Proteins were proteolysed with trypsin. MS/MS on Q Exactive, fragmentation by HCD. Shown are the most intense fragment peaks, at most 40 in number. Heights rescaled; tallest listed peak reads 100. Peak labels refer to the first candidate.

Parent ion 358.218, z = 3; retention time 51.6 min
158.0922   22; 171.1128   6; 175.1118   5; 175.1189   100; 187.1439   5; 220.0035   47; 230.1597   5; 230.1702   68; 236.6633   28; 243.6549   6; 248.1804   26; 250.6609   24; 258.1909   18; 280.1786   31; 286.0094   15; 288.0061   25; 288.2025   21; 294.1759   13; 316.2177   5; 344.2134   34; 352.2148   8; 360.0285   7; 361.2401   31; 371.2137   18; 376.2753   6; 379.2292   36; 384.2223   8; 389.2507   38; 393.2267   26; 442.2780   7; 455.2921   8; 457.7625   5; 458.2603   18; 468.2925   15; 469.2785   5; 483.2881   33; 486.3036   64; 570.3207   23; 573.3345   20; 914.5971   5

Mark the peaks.
158.0922 y1-17 | 175.1189 y1 | 230.1702 intact tag | 243.6549 y4(2+) | 250.6609 b2(2+) | 288.2025 y2 | 294.1759 b3(2+) | 316.2177 a1 | 344.2134 b1 | 352.2148 precursor-18(3+) | 384.2223 b5-18(2+) | 389.2507 y3 | 393.2267 b5(2+) | 468.2925 y4-18 | 469.2785 y4-17 | 483.2881 b2-17 | 486.3036 y4 | 570.3207 b3-17 | 573.3345 y5

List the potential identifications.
{"[+229.1629]-NRSPTIR": "confident"}

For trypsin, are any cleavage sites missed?
1: after R2.